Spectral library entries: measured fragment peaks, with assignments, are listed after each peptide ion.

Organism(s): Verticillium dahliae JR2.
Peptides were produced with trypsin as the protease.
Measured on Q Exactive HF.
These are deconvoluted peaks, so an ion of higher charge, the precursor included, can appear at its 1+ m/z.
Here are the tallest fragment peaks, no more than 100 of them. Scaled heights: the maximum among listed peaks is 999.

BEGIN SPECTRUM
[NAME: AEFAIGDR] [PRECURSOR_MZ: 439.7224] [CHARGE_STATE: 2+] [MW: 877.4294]
64.968 / 30
68.448 / 24
69.149 / 34
70.066 / 135
72.081 / 297
72.871 / 28
73.868 / 25
74.061 / 34
74.365 / 29
75.627 / 25
77.244 / 26
84.045 / 64 "immonium E-H2O"
84.082 / 38
86.097 / 340 "immonium L/I"
87.056 / 29
88.040 / 135 "immonium D"
101.071 / 30
102.055 / 299 "immonium E"
120.081 / 886 "immonium F"
129.102 / 64
136.076 / 402
143.118 / 36
146.060 / 50
147.113 / 40
155.081 / 280
162.435 / 27
167.036 / 29
173.092 / 999 "a2"
175.119 / 679 "y1"
191.081 / 30
191.118 / 190 "int(FA-CO)"
196.144 / 62
197.128 / 30
201.087 / 721 "b2"
219.113 / 219 "int(FA)"
233.092 / 60
235.861 / 25
249.128 / 27
250.119 / 448
261.087 / 33
265.118 / 34
271.174 / 44
277.117 / 40 "int(EF)"
278.113 / 47
282.544 / 31
288.202 / 112
314.096 / 27
330.141 / 116
347.167 / 443 "y3"
348.158 / 144 "b3"
401.288 / 56
407.155 / 39
457.273 / 28
460.252 / 721 "y4"
472.325 / 370
531.289 / 667 "y5"
537.277 / 56
541.562 / 34
549.731 / 29
583.354 / 47
601.367 / 445
678.356 / 816 "y6"
764.427 / 33
774.407 / 54
END SPECTRUM
Confidence: confident